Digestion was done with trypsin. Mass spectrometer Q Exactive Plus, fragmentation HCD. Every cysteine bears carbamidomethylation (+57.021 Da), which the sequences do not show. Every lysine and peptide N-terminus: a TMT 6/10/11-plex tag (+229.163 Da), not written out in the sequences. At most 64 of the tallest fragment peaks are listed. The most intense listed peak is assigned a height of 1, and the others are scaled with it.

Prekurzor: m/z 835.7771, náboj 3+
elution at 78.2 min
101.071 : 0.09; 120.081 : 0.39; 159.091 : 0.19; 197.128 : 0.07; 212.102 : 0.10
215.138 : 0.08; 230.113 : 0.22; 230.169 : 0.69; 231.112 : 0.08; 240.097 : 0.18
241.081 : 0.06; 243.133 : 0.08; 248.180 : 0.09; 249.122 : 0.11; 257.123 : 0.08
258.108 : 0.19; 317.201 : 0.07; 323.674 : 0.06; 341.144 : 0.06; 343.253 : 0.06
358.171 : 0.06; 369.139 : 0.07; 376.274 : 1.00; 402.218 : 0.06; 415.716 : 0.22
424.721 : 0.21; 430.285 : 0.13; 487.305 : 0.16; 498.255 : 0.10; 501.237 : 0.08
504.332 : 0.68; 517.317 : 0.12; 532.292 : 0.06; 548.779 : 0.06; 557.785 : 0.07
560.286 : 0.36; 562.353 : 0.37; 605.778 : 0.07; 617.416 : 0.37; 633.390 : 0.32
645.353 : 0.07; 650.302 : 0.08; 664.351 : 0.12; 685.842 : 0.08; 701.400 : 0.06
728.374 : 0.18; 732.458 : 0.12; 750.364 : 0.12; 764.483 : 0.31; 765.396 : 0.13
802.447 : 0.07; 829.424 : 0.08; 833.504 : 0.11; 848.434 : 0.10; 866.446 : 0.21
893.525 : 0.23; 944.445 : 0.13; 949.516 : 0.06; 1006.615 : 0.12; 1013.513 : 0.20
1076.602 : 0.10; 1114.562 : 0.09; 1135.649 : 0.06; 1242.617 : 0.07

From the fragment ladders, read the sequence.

The precursor appears at m/z 835.7771 with charge 3+; its neutral mass is 2504.309 Da.

The y-ion series, read from the C-terminus, with a start of 19.018 (water plus a proton):
y1 376.274: +357.256 = K(+229.16)
y2 504.332: +128.058 = Q
y3 617.416: +113.084 = L/I
y4 764.483: +147.067 = F
y5 893.525: +129.042 = E
y6 1006.615: +113.090 = L/I
y7 1135.649: +129.034 = E
Last y ion to MH+: 1369.67 = a gap, left open

b ladder, read from the N-terminal end, beginning with a proton (1.007):
b1 317.201: +316.194 = S with the terminal +229.16
b2 430.285: +113.084 = L/I
b3 517.317: +87.032 = S
b4 664.351: +147.034 = M(+15.99)
b5 765.396: +101.045 = T
b6 866.446: +101.050 = T
b7 1013.513: +147.067 = F
b8 1114.562: +101.049 = T
b9 1242.617: +128.055 = Q

The complement of y 1135.649 lies 128.06 from b 1242.617: Q

Sequence matched: SISM[Oxidation]TTFTQQEIEFLQK (theoretical mass 2504.324 Da). Telling L from I takes more than these masses.

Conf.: 0.99
Assigned peaks: {"376.274": "y1+", "230.169": "whole tag", "504.332": "y2+", "120.081": "imm. F", "617.416": "y3+", "764.483": "y4+", "893.525": "y5+", "230.113": "TQ internal", "866.446": "b6+", "1013.513": "b7+", "258.108": "QE internal", "240.097": "QE-H2O internal", "487.305": "y2-NH3+", "430.285": "b2+", "765.396": "b5+", "664.351": "b4+", "517.317": "b3+", "1006.615": "y6+", "249.122": "TF internal", "848.434": "b6-H2O+", "212.102": "TQ-H2O internal", "101.071": "imm. Q", "1114.562": "b8+", "215.138": "EI-CO internal", "243.133": "EI internal", "257.123": "QQ internal", "231.112": "TF-H2O internal", "802.447": "b6-CH4SO+", "317.201": "b1+", "1242.617": "b9+", "701.400": "b5-CH4SO+", "1135.649": "y7+", "358.171": "TQQ internal", "949.516": "b7-CH4SO+"}